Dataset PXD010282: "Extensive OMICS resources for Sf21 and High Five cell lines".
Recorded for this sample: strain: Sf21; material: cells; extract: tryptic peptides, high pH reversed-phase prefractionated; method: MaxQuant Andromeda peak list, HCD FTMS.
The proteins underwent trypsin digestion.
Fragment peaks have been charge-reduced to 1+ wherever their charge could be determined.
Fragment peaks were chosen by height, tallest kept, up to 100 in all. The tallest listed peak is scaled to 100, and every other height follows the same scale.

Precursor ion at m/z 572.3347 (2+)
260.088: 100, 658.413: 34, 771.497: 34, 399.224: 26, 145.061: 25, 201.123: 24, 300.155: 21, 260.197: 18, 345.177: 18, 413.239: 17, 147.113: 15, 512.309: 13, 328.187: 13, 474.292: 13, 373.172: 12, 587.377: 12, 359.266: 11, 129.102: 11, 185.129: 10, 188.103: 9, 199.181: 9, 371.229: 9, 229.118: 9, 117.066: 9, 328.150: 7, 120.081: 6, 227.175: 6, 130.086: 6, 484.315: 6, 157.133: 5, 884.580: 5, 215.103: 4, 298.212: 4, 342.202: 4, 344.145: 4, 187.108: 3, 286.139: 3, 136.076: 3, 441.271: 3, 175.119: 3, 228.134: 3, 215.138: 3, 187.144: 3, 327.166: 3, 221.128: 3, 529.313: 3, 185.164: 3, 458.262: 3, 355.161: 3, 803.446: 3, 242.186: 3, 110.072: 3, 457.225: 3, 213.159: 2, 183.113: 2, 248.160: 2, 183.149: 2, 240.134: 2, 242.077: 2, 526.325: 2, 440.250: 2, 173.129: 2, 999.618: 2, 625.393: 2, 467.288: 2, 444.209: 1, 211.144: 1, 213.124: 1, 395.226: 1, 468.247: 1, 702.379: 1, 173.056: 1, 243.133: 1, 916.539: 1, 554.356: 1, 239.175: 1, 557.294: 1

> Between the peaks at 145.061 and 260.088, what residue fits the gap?
The step is 115.027; aspartate (D) has residue mass 115.027 and matches it.

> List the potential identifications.
SGDILAIDVLK
Probability correct: 99%

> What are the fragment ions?
260.088,b3
658.413,y6
771.497,y7
399.224,GDIL internal
145.061,b2
201.123,DI-CO internal
300.155,AID internal
260.197,y2
345.177,a4
413.239,DILA internal
147.113,y1
328.187,IDV internal
474.292,y4
373.172,b4
587.377,y5
359.266,y3
129.102,y1-H2O
185.129,LA internal
199.181,IL-CO internal
229.118,DI internal
117.066,a2
227.175,IL internal
130.086,y1-NH3
157.133,LA-CO internal
884.580,y8
215.103,DV internal
298.212,ILA internal
342.202,DIL internal
187.108,DV-CO internal
286.139,GDI internal
441.271,IDVL internal
185.164,VL-CO internal
355.161,b4-H2O
242.186,y2-H2O
213.159,VL internal
242.077,b3-H2O
468.247,b5-H2O
173.056,GD internal
557.294,b6

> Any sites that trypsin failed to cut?
No site was missed.

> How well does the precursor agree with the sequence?
m/z calculated: 572.3346. Resulting error: +0.1 ppm.

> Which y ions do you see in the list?
y1, y2, y3, y4, y5, y6, y7 and y8.

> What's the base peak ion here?
The peak at m/z 260.088 belongs to b3, i.e. the first 3 residues (SGD), charge 1+.